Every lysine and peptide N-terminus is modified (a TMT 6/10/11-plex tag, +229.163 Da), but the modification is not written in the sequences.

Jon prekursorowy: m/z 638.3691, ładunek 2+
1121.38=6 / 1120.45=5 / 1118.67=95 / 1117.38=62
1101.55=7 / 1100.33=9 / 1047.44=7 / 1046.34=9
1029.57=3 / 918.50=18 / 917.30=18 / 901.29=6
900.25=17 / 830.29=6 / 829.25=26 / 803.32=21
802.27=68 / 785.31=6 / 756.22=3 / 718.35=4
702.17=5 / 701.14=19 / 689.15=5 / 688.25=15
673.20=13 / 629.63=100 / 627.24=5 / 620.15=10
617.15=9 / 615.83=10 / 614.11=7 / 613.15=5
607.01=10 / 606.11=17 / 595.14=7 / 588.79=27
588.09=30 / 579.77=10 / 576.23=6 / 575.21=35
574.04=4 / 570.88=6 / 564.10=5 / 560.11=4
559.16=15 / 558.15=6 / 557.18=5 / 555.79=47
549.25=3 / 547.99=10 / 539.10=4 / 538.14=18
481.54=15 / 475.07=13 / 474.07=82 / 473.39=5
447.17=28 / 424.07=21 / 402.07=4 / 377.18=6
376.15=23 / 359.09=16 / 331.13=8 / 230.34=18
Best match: EDNIQAK (confident)
PTMs: only the fixed ones
Molecular formula: C49[13C]8H96N12[15N]2O18
Explained intensity: 53%
Protein match: La-related protein 7 (LARP7, Q4G0J3)
Location: 231-237
Order not shown by the fragments: none
Ion assignments:
  629.63 prec-H2O++
  474.07 b2
  802.27 y5
  575.21 y3
  588.09 b3
  447.17 y2
  829.25 b5
  376.15 y1
  803.32 y5 isotope
  701.14 b4
  917.30 y6
  900.25 b6
  359.09 b1
  688.25 y4
  673.20 a4
  475.07 b2 isotope
  331.13 a1
  785.31 y5-NH3
  830.29 b5 isotope
  377.18 y1 isotope
  901.29 b6 isotope
  576.23 y3 isotope
  558.15 y3-NH3
  557.18 y3-H2O
  702.17 b4 isotope
  689.15 y4 isotope

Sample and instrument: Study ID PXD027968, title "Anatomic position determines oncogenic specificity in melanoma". The sample analysed here came from Homo sapiens. Protease used: trypsin. The peptide ions were fragmented by CID; the mass spectrometer was Orbitrap Fusion Lumos. MS2 resolution: low (0.5 m/z tolerance).